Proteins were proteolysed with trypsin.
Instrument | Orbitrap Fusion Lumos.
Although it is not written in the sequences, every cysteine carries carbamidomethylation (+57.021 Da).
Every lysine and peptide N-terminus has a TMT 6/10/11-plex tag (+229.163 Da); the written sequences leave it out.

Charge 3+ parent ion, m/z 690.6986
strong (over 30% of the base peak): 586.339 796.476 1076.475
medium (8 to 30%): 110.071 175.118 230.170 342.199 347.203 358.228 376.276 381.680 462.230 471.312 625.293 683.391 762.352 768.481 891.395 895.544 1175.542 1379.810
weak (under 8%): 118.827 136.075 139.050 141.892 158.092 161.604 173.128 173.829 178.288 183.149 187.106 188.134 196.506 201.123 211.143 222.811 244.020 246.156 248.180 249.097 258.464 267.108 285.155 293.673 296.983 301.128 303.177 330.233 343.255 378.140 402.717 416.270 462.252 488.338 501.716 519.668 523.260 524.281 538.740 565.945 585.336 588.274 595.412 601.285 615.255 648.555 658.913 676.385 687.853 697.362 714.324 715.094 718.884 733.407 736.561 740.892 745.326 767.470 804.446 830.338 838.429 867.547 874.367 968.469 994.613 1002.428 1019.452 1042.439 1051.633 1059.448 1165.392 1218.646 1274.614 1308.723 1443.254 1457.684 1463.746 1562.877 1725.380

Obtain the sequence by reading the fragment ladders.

The precursor ion at m/z 690.6986 carries charge 3+, so its neutral mass is 2069.074 Da.

In the y series, reading runs from the C-terminus and begins at water plus a proton (19.018):
y1 175.118: +156.100 = R
y2 246.156: +71.038 = A
y3 347.203: +101.047 = T
y4 462.230: +115.027 = D
y5 625.293: +163.063 = Y
y6 762.352: +137.059 = H
y7 891.395: +129.043 = E
y8 1019.452: +128.057 = Q
y9 1076.475: +57.023 = G
y10 1175.542: +99.067 = V
y11 1274.614: +99.072 = V
Spacing between the final y ion and MH+: 795.47 = unidentified residues

The b series goes from the N-terminus, and its starting value is a proton (1.007):
b1 358.228: +357.221 = Q with the terminal +229.16
b2 471.312: +113.084 = L/I
b3 586.339: +115.027 = D
b4 683.391: +97.052 = P
b5 796.476: +113.085 = L/I
b6 895.544: +99.068 = V
b7 994.613: +99.069 = V
b8 1051.633: +57.020 = G
b10 1308.723: +257.090 = possibly C(+57.02) + P, or E + Q

The matched sequence, QLDPLVVGQEHYDTAR, has a theoretical mass of 2069.074 Da. Telling L from I takes more than these masses.

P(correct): 99%
Ion assignments: {"y1 +R": 175.118, "y2 +A": 246.156, "y3 +T": 347.203, "y4 +D": 462.230, "y5 +Y": 625.293, "y6 +H": 762.352, "y6^2": 381.680, "y7 +E": 891.395, "y8 +Q": 1019.452, "y9 +G": 1076.475, "y9^2": 538.740, "y10 +V": 1175.542, "y10^2": 588.274, "y11 +V": 1274.614, "b1 +Q": 358.228, "b2 +L": 471.312, "b3 +D": 586.339, "b4 +P": 683.391, "b5 +L": 796.476, "b6 +V": 895.544, "b7 +V": 994.613, "b8 +G": 1051.633, "b10 +QE": 1308.723, "y1-17": 158.092, "y6-17": 745.326, "y7-17": 874.367, "y8-17": 1002.428, "y8-17^2": 501.716, "y9-17": 1059.448, "a1": 330.233, "a5": 768.481, "a6": 867.547, "internal-PL-28": 183.149, "internal-PL": 211.143, "internal-EH-18": 249.097, "internal-EH": 267.108, "internal-VGQ": 285.155, "internal-HY": 301.128, "H immonium": 110.071, "Y immonium": 136.075, "intact tag": 230.170}